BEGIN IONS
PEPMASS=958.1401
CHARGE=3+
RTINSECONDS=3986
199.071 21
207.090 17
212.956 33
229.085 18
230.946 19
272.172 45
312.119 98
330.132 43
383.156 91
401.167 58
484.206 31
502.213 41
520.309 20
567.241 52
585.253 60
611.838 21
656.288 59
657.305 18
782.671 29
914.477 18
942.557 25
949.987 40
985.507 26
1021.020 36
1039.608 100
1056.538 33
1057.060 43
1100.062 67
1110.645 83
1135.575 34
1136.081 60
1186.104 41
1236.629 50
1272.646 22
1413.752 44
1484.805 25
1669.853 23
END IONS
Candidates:
#1 [+42.0106]-ADTATTASAAAASAANASTDAPPFQLGKPR (near certain, 99%)
Molecular formula: C121H194N36O45; Monoisotopic mass: 2871.3999 Da; Precursor error: -0.5 ppm; Cleavages seen: 18 of 29; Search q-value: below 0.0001; Source protein: Sidoreflexin (SFXN5, A0A3Q1MSZ0); Position in protein: 2-31; Species: Bos taurus
Peak assignments: 229.085 b(2), 272.172 y(2), 312.119 b(3)-H2O, 330.132 b(3), 383.156 b(4)-H2O, 401.167 b(4), 484.206 b(5)-H2O, 502.213 b(5), 520.309 y(9)++, 585.253 b(6)-H2O, 656.288 b(7)-H2O, 914.477 y(18)++, 942.557 y(8), 949.987 y(19)++, 985.507 y(20)++, 1021.020 y(21)++, 1039.608 y(9), 1056.538 y(22)++, 1100.062 y(23)++, 1110.645 y(10), 1135.575 y(24)++, 1136.081 y(24)++ isotope, 1186.104 y(25)++, 1236.629 y(26)++, 1413.752 y(13), 1484.805 y(14), 1669.853 y(16)

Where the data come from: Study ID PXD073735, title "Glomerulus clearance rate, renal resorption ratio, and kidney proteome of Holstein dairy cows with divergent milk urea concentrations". The sample analysed here came from Bos taurus. Enzyme used for proteolysis: trypsin. The experiment used Q Exactive HF as its mass spectrometer.